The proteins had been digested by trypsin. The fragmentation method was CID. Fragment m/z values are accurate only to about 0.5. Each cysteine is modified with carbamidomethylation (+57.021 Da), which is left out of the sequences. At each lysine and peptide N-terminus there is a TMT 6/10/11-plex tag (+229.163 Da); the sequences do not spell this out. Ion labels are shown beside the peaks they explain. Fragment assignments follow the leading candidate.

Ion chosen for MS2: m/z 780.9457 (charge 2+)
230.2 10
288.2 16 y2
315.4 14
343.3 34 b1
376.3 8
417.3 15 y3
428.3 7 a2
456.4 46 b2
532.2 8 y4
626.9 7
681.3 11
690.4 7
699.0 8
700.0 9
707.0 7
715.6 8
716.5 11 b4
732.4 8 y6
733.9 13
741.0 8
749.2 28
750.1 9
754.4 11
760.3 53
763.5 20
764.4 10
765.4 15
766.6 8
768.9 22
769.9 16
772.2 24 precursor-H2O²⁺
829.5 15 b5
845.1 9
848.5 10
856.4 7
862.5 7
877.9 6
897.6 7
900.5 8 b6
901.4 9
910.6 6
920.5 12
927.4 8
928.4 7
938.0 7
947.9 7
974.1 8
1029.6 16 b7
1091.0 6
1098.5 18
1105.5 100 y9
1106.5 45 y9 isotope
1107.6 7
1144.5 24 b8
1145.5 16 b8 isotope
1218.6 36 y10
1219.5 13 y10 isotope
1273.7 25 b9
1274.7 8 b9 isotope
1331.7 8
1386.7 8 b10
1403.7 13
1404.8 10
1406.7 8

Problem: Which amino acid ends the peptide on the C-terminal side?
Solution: Arginine (R).

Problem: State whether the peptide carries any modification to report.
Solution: Nope.

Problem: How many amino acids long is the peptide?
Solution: It contains 11 residues.

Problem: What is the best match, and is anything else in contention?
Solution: LLPYLAEDELR
Confidence in the match: almost certain, 99%

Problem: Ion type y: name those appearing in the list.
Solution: y2, y3, y4, y6, y9 and y10.

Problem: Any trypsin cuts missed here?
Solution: It has none.